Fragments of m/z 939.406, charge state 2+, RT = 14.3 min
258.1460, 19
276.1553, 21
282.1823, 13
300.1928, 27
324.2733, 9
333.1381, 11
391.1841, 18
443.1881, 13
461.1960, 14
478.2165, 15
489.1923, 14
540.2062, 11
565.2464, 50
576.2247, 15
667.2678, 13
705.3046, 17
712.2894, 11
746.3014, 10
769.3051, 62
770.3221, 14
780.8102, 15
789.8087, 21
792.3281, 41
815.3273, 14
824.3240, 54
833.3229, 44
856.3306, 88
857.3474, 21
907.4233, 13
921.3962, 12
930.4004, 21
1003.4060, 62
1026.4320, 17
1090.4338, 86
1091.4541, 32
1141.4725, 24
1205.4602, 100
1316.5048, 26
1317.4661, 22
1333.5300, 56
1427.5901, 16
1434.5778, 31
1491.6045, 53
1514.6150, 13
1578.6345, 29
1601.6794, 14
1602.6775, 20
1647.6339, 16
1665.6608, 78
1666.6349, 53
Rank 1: LVSSGTQDSFSGM(+15.99)SSDEK
Confidence: secure
Other contenders: -
Calculated mass: 1876.7997 Da
Share of listed intensity explained: 77%
Bond coverage: 15 of 17
Stretches of unproven order: L1-V2, E17-K18
Peaks accounted for:
258.15 → y2-H2O
276.16 → y2
282.18 → b3-H2O
300.19 → b3
391.18 → y3
461.20 → y4-NH3
478.22 → y4
565.25 → y5
667.27 → y12(2+)
705.30 → y7-CH4SO
712.29 → y6
746.30 → y14(2+)
769.31 → y7
780.81 → y15-H2O(2+)
789.81 → y15(2+)
824.32 → y16-H2O(2+)
833.32 → y16(2+)
856.33 → y8
930.40 → p-H2O(2+)
1003.41 → y9
1090.43 → y10
1141.47 → y11-CH4SO
1205.46 → y11
1316.50 → y12-NH3
1333.53 → y12
1427.59 → y14-CH4SO
1434.58 → y13
1491.60 → y14
1578.63 → y15
1602.68 → b16
1647.63 → y16-H2O
1665.66 → y16

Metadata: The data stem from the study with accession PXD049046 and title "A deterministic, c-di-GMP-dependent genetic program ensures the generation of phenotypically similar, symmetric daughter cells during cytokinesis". Derived from Myxococcus xanthus. The sample: material: cells; treatment: biotin 100 µM and cephalexin 35 µg/ml; time: 4 h; medium: 1% CTT liquid medium; extract: streptavidin enrichment of biotinylated proteins, on-bead tryptic digest. Proteolysis was carried out with trypsin. Tandem mass spectra were obtained on Orbitrap Exploris 480 by means of HCD fragmentation.